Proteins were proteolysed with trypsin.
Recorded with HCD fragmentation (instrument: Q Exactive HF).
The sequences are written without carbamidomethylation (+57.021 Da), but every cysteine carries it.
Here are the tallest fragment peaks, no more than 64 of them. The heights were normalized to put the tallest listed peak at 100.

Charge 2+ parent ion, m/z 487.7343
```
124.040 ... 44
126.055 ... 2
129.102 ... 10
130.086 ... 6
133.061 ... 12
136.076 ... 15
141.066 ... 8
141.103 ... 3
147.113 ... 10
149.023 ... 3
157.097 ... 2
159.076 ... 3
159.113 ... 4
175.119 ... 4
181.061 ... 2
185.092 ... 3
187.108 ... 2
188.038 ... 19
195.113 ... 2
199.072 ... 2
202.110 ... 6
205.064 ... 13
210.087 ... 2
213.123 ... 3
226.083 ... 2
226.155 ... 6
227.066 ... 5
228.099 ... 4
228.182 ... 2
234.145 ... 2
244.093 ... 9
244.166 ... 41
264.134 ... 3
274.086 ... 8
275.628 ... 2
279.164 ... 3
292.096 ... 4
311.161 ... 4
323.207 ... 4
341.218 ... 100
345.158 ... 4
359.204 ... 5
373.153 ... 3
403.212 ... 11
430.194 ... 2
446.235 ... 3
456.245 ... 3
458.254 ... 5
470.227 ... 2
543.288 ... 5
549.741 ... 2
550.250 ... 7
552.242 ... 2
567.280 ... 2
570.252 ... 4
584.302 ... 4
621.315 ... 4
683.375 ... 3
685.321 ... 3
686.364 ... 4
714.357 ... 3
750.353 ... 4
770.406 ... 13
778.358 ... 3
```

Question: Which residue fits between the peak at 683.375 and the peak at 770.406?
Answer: Subtraction gives 87.031, which matches the residue mass of serine (S) (87.032).

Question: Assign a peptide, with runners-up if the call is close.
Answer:
1. GM[Oxidation]SVQDPPK - almost certain, 99%

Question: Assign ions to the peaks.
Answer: y3 (341.218), y2 (244.166), b2 (205.064), y7 (770.406), y1 (147.113), y1-H2O (129.102), int. QD (244.093), b3-H2O (274.086), b2-CH4SO (141.066), y2-H2O (226.155), y1-NH3 (130.086), y3-H2O (323.207), int. SV-CO (159.113), b3 (292.096), b6-CH4SO (570.252), y5 (584.302), b3-CH4SO (228.099), y6 (683.375), b4-H2O (373.153), y4 (456.245), int. PP (195.113), int. SV (187.108), y5-NH3 (567.280), int. SVQD (430.194)

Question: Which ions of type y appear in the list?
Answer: y1, y2, y3, y4, y5, y6 and y7.